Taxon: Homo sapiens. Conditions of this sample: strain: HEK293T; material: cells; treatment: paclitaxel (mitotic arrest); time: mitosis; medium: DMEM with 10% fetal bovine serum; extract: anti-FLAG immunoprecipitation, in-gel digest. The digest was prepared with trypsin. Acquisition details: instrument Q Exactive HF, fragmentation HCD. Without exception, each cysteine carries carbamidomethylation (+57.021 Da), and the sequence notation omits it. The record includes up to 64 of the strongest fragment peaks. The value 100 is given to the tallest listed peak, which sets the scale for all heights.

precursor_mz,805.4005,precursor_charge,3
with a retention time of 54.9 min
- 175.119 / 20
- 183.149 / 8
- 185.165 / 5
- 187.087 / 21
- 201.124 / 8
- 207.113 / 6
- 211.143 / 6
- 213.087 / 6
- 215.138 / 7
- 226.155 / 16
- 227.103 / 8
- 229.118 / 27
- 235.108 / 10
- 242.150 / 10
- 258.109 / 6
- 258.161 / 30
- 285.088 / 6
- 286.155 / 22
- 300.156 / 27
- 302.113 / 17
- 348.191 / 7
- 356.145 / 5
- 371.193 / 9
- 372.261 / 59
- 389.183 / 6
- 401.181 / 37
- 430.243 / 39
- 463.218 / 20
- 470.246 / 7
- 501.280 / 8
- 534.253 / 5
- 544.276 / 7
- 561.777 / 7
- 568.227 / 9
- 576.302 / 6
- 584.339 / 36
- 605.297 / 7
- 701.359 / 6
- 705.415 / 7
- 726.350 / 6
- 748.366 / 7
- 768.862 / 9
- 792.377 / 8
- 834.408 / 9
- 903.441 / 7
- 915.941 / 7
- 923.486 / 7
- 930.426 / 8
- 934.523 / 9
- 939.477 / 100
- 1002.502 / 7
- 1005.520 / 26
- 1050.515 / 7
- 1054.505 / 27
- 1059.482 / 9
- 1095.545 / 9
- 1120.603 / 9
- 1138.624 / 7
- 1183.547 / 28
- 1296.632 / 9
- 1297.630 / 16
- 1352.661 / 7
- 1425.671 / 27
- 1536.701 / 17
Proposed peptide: VWDIAYLQEIEDPEEPDPKK
Chance of being right: 99%
Alternative assignments: n/a
Modifications: none; Elemental formula: C110H164N24O37; Theoretical neutral mass: 2413.1689 Da; Error: +4.4 ppm; Intensity explained: 65%; Bonds covered: 10 of 19; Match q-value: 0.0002; Protein: WD repeat-containing protein 3 (WDR3, Q9UNX4); Observed mass: 2413.180 Da; Order not fixed by the main ion series: V1-W2, I4-Y6, L7-Q8, P13-E15, P16-D17, P18-K20
What each peak is: {"y(3) +PKK": 372.26, "y(5) +PD": 584.34, "y(8) +PEE": 939.48, "y(8)++": 470.25, "y(9) +D": 1054.51, "y(10) +E": 1183.55, "y(11) +I": 1296.63, "y(12) +E": 1425.67, "b(2) +VW": 286.16, "b(3) +D": 401.18, "b(6) +IAY": 748.37, "y(6)-H2O++": 348.19, "y(13)-NH3": 1536.70, "y(13)-NH3++": 768.86, "a(2)": 258.16, "int DI-CO": 201.12, "int AY-CO": 207.11, "int DP": 213.09, "int PK": 226.16, "int PE": 227.10, "int DI": 229.12, "int AY": 235.11, "int LQ": 242.15, "int QE": 258.11, "int DIA": 300.16, "int WD": 302.11, "int PEE": 356.15, "int LQE": 371.19, "int DIAY": 463.22, "int YLQE": 534.25, "int PEEPD": 568.23}